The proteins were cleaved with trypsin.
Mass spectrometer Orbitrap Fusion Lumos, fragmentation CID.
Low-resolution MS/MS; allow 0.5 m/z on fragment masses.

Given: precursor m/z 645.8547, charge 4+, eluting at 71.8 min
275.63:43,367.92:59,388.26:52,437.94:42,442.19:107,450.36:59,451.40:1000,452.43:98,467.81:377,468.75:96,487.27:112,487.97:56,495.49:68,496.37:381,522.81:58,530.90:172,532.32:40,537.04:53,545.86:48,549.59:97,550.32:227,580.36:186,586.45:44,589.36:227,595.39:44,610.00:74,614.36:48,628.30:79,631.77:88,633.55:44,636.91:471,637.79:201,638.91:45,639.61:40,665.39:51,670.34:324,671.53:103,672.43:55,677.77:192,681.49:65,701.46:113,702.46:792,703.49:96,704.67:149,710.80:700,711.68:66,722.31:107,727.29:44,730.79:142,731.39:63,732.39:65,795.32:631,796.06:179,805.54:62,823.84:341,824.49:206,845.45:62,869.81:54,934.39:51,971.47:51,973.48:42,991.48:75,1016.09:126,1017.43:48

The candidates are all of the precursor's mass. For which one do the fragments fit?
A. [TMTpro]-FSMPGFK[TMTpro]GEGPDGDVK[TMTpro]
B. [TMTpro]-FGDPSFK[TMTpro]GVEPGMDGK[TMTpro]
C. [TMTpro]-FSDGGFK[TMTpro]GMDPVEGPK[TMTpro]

Answer: A, [TMTpro]-FSMPGFK[TMTpro]GEGPDGDVK[TMTpro].

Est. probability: 99%
Identified fragments:
451.40: y1
550.32: y2
665.39: y3
722.31: y4
934.39: y6
467.81: y6^2
991.48: y7
496.37: y7^2
589.36: y9^2
805.54: y10^2
710.80: y15^3
670.34: b3
824.49: b5
971.47: b6
702.46: b7^2
730.79: b8^2
795.32: b9^2
823.84: b10^2
1016.09: b14^2
532.32: y2-H2O
973.48: y7-H2O
580.36: y9-H2O^2 or y11-H2O^3
452.43: y1 iso1
671.53: b3 iso1